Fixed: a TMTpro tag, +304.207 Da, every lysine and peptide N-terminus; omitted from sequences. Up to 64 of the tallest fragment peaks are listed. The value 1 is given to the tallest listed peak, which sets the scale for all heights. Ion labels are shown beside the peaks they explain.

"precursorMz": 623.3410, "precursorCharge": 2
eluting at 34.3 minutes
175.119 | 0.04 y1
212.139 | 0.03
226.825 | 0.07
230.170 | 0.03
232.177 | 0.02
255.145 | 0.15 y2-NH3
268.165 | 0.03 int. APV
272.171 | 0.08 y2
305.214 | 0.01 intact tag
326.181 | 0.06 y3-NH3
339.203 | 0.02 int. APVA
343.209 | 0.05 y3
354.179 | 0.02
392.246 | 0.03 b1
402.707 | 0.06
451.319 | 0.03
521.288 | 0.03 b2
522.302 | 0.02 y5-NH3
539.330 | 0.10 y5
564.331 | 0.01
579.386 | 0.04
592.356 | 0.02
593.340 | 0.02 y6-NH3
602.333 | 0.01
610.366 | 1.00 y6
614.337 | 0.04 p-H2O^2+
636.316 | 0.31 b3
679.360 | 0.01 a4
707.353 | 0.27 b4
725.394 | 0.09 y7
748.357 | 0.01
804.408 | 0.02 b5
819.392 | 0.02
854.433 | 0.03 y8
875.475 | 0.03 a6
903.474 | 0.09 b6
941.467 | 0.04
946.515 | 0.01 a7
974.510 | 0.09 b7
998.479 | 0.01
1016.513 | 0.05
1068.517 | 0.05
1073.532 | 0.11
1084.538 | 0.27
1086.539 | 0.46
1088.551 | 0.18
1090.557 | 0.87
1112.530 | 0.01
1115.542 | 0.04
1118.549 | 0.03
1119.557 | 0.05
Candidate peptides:
1. SEDAPVAPR	0.99
Elemental formula: C47[13C]7H89N13[15N]2O18
Matched intensity: 51%
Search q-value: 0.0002
Measured neutral mass: 1244.667 Da

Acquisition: Cleaved with trypsin. Spectrometer: Orbitrap Fusion Lumos.